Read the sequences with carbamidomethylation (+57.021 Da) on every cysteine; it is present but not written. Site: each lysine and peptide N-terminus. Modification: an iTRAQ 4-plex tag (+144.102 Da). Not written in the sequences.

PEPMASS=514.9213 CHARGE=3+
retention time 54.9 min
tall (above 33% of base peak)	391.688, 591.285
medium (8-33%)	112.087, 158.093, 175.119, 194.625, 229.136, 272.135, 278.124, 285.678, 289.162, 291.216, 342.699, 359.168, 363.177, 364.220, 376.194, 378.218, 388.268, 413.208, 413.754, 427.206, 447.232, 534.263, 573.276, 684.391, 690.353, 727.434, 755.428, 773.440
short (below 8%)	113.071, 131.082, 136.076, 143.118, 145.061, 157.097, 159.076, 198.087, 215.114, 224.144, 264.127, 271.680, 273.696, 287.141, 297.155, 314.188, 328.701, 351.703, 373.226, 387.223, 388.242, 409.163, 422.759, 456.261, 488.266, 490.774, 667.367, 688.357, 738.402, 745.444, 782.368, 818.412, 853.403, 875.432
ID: SRS(+79.97)LGGAVGSASGGR (98%)
Calculated mass: 1541.7433 Da
Mass error: -0.8 ppm
Cleavages seen: 12 of 14
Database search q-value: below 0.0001
Taxon: Mus musculus
Precursor neutral mass: 1541.742 Da
Stretches of unproven order: S1-R2
Interpreted peaks:
- y1, 175.119
- y3, 289.162
- y4, 376.194
- y5, 447.232
- y6, 534.263
- y7, 591.285
- y8, 690.353
- y10, 818.412
- y11, 875.432
- b2, 388.242
- b2^2, 194.625
- b3^2, 278.124
- b5^2, 363.177
- b6, 782.368
- b6^2, 391.688
- b7, 853.403
- b7^2, 427.206
- y1-NH3, 158.093
- y2-NH3, 215.114
- y3-NH3, 272.135
- y4-NH3, 359.168
- y7-H2O, 573.276
- y7-H2O^2, 287.141
- b3-H3PO4^2, 229.136
- b4-H3PO4^2, 285.678
- b5-H3PO4^2, 314.188
- b6-H3PO4, 684.391
- b6-H3PO4^2, 342.699
- b7-H3PO4, 755.428
- b7-H3PO4^2, 378.218
- b9-H3PO4^2, 456.261
- internal SA-CO, 131.082
- internal GS, 145.061
- internal VG, 157.097
- internal SA, 159.076
- imm(R-NH3), 112.087

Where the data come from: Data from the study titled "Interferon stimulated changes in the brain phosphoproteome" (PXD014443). Sample origin: Mus musculus. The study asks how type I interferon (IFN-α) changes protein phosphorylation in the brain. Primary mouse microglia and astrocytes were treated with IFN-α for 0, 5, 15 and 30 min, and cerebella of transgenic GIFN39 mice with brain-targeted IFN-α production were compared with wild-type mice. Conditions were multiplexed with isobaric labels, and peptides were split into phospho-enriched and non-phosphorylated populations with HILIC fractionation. Sample conditions: material: primary astrocytes; extract: singly phosphorylated peptides; fraction: 2. The digestion used trypsin. The measurements were made on Q Exactive.